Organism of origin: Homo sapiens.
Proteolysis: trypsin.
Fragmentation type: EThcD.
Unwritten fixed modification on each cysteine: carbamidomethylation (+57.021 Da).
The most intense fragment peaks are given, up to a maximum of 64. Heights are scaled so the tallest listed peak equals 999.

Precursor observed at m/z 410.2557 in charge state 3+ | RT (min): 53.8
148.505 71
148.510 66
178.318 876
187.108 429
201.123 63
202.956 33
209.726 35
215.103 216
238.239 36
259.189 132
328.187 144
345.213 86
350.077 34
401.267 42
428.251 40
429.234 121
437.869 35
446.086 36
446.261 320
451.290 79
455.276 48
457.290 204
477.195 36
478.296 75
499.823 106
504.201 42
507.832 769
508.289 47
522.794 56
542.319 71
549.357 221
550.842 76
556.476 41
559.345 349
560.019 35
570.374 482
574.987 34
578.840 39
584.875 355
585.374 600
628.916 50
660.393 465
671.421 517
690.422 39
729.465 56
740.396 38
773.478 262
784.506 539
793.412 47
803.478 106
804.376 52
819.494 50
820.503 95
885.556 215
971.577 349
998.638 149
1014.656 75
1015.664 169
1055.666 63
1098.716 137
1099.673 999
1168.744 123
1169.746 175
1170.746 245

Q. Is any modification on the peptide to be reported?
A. No.

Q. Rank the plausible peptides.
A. DVIKILLESAK, probability 95%

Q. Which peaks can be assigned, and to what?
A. [(660.393, "y6"), (773.478, "y7 +I"), (451.290, "y8^2 +K"), (1014.656, "y9 +I"), (507.832, "y9^2"), (885.556, "z8"), (998.638, "z9 +I"), (499.823, "z9^2"), (549.357, "z10^2 +V"), (215.103, "b2 +DV"), (328.187, "b3 +I"), (345.213, "c3 +DVI"), (1099.673, "c10"), (201.123, "y2-NH3"), (1098.716, "z10+H"), (187.108, "a2")]

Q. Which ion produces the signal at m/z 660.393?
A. The ion observed at m/z 660.393 is y6. It represents the last 6 residues (LLESAK), charge 1+.

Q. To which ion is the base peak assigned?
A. Ion: c10. m/z: 1099.673. Corresponds to the first 10 residues (DVIKILLESA), charge 1+.